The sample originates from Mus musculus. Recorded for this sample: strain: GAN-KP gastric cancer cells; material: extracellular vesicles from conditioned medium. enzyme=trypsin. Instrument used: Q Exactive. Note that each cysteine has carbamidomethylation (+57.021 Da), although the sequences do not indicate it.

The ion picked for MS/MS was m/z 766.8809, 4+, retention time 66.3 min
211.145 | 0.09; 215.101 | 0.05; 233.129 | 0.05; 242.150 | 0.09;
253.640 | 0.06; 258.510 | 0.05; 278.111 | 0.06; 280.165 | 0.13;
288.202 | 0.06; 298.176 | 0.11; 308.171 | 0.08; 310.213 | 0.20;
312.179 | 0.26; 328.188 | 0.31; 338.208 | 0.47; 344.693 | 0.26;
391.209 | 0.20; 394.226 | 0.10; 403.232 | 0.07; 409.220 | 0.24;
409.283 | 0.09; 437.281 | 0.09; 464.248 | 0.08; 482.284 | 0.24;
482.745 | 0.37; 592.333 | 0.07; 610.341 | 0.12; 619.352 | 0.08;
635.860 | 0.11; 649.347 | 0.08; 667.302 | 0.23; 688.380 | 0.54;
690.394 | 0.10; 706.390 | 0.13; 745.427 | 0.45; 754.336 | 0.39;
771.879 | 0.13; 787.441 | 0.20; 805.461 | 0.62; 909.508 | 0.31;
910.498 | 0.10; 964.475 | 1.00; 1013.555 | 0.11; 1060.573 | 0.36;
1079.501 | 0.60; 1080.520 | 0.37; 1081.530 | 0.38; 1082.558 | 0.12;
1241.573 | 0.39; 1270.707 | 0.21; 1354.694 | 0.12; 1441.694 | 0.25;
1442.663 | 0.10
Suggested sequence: HGLTPLSVIAEDGTMTSLCGDWLQGLHR (0.99)
PTMs: only the fixed ones
Precursor error: +1.3 ppm
Explained intensity: 41%
Backbone bonds with an ion: 14 of 27
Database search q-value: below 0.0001
Stretches of unproven order: H1-L3, I9-M15, C19-D21, W22-L23, G25-L26, H27-R28
Explained peaks:
211.145 | 0.09 ?; 215.101 | 0.05 ?; 233.129 | 0.05 y4-NH3 2+; 242.150 | 0.09 ?;
253.640 | 0.06 b5 2+; 258.510 | 0.05 ?; 278.111 | 0.06 ?; 280.165 | 0.13 int. PLS-H2O;
288.202 | 0.06 ?; 298.176 | 0.11 int. PLS; 308.171 | 0.08 b3; 310.213 | 0.20 ?;
312.179 | 0.26 y2; 328.188 | 0.31 ?; 338.208 | 0.47 ?; 344.693 | 0.26 b7-H2O 2+;
391.209 | 0.20 b4-H2O; 394.226 | 0.10 b8-H2O 2+; 403.232 | 0.07 b8 2+; 409.220 | 0.24 b4;
409.283 | 0.09 ?; 437.281 | 0.09 ?; 464.248 | 0.08 ?; 482.284 | 0.24 y4;
482.745 | 0.37 ?; 592.333 | 0.07 ?; 610.341 | 0.12 y5; 619.352 | 0.08 b6;
635.860 | 0.11 ?; 649.347 | 0.08 ?; 667.302 | 0.23 ?; 688.380 | 0.54 b7-H2O;
690.394 | 0.10 ?; 706.390 | 0.13 b7; 745.427 | 0.45 ?; 754.336 | 0.39 ?;
771.879 | 0.13 y13 2+; 787.441 | 0.20 b8-H2O; 805.461 | 0.62 b8; 909.508 | 0.31 y7;
910.498 | 0.10 ?; 964.475 | 1.00 ?; 1013.555 | 0.11 ?; 1060.573 | 0.36 ?;
1079.501 | 0.60 ?; 1080.520 | 0.37 ?; 1081.530 | 0.38 ?; 1082.558 | 0.12 ?;
1241.573 | 0.39 y10; 1270.707 | 0.21 ?; 1354.694 | 0.12 y11; 1441.694 | 0.25 y12;
1442.663 | 0.10 ?